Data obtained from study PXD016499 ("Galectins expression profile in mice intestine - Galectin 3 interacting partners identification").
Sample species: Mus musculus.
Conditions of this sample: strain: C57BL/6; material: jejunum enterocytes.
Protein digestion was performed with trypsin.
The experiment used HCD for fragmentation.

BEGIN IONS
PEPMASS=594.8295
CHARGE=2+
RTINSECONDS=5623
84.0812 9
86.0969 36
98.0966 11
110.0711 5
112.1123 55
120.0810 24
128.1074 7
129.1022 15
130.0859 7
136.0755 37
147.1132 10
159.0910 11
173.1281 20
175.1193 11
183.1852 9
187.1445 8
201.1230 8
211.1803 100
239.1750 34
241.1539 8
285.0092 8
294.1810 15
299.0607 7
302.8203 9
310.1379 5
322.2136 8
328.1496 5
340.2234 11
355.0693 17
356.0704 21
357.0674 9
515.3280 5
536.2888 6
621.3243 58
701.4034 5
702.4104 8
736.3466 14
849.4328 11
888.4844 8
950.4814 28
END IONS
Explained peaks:
y1 +K: 147.1132
y2 +F: 294.1810
y5 +PTE: 621.3243
y6 +D: 736.3466
y7 +I: 849.4328
y8 +T: 950.4814
b2 +[+26.0157]-VL: 239.1750
b3 +T: 340.2234
y1-18: 129.1022
y1-17: 130.0859
b3-18: 322.2136
a1: 98.0966
a2: 211.1803
internal PTE-18: 310.1379
internal PTE: 328.1496
immonium K-17: 84.0812
immonium L/I: 86.0969
immonium F: 120.0810
Possible peptides:
  [+26.0157]-VLTIDPTEFK, 85%
Mods: an acetaldehyde adduct on the N-terminus; Error: +0.6 ppm; Intensity explained: 59%; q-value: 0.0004; Species: Mus musculus